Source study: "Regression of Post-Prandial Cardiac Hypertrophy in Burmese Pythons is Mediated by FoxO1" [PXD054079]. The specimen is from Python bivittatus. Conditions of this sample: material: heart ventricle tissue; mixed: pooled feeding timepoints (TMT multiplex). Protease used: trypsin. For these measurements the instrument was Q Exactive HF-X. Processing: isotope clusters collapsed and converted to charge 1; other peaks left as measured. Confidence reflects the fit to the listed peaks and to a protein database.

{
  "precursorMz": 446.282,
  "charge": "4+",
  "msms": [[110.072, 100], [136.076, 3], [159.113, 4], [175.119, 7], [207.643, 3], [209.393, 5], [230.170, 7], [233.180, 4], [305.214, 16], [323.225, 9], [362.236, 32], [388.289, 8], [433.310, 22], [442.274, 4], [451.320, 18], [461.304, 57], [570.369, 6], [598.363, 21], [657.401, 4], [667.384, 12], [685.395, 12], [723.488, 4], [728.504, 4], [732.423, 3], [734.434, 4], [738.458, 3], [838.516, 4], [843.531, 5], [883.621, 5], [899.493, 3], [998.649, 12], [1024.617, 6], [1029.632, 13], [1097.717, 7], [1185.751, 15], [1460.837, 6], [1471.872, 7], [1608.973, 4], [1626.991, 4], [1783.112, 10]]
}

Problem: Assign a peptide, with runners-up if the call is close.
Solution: [TMTpro]-GVHSVDK[TMTpro]K[TMTpro], probability 99%

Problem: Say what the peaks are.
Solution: 451.32 is y1, 883.62 is y2, 998.65 is y3, 1097.72 is y4, 362.24 is b1, 461.30 is b2, 598.36 is b3, 685.40 is b4, 899.49 is b6, 667.38 is b4-H2O, 657.40 is b7-H2O^2, 433.31 is a2, 570.37 is a3, 734.43 is int SVDK[TMTpro], 110.07 is imm. H, 305.21 is whole tag